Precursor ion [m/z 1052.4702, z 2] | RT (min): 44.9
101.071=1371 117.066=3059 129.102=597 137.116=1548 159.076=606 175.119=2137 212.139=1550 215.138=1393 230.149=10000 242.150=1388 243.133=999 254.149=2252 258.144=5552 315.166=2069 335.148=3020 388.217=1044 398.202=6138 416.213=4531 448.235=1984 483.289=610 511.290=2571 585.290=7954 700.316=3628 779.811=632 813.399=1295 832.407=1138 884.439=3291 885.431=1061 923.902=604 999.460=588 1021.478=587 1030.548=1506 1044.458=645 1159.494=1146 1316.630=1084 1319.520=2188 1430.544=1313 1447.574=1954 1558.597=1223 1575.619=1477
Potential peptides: {"(cam)-SLGTIQQC(cam)C(cam)DAIDHLC(cam)R": "moderate"}
Neutral mass: 2102.926 Da
Identified fragments:
175.119 y1 +R
335.148 y2 +C(cam)
448.235 y3 +L
585.290 y4 +H
700.316 y5 +D
813.399 y6 +I
884.439 y7 +A
999.460 y8 +D
1159.494 y9 +C(cam)
1319.520 y10 +C(cam)
1447.574 y11 +Q
1575.619 y12 +Q
923.902 y15++ +GTI
258.144 b2 +(cam)-SL
315.166 b3 +G
416.213 b4 +T
1430.544 y11-NH3
1558.597 y12-NH3
779.811 y12-NH3++
398.202 b4-H2O
511.290 b5-H2O
117.066 a1
230.149 a2
388.217 a4
159.076 int GT
215.138 int TI
242.150 int IQ
101.071 immonium Q

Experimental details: Derived from Homo sapiens. Sample conditions: strain: HEK293T; material: nuclear extract pull-down; extract: mononucleosome pull-down, in-gel digest; bait: H2AK119ub1 mononucleosome and unmodified H2A mononucleosome mixed. Proteolytic enzyme: trypsin. Spectra were acquired by HCD fragmentation; the instrument was Q Exactive.